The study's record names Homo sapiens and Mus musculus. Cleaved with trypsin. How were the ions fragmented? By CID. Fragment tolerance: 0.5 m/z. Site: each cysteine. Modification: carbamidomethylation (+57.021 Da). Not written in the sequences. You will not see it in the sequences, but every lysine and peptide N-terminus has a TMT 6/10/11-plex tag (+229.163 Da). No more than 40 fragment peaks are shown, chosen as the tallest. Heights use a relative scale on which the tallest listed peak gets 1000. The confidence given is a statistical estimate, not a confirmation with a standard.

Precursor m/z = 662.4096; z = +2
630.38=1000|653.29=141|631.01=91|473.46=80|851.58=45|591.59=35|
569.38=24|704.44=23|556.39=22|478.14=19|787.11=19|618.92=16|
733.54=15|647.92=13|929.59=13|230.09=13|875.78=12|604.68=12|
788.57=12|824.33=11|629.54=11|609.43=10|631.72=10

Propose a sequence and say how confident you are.
TFLLM(+15.99)PK
How sure: 98%
Could also be: -

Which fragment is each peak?
473.46 y2, 591.59 b3, 653.29 p-18^2, 704.44 b4, 851.58 b5